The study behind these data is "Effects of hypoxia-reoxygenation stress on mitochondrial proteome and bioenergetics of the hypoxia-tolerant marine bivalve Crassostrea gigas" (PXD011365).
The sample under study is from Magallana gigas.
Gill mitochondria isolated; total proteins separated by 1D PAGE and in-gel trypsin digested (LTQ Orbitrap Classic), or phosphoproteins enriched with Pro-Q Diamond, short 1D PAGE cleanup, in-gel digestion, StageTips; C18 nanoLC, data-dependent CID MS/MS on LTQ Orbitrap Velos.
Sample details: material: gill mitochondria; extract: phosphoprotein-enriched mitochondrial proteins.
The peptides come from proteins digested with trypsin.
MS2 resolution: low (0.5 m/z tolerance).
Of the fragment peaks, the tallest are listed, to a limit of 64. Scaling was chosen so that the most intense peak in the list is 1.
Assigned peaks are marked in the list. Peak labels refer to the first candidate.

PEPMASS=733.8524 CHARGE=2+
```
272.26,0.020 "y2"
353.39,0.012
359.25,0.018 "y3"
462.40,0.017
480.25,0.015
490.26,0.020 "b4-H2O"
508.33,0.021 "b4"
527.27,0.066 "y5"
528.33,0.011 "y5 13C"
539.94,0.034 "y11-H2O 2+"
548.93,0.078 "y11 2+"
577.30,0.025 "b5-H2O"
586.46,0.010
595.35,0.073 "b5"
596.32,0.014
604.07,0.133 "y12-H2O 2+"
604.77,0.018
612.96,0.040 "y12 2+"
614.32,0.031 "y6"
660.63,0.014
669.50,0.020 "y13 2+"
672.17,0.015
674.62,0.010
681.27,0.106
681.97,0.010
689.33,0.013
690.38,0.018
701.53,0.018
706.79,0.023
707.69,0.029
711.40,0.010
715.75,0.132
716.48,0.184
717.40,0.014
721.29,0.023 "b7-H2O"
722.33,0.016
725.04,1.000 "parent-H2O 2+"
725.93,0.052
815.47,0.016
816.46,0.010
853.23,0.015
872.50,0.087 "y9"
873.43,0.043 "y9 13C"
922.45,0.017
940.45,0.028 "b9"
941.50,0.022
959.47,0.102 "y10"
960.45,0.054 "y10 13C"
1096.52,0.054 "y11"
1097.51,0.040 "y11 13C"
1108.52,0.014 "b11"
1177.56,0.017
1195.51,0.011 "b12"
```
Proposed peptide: EIQHSGSNSPASPR
Assignment confidence: very high
Modified residues: none; Calculated mass: 1465.6910 Da; Precursor error: -0.5 ppm; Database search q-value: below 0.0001; Observed mass: 1465.690 Da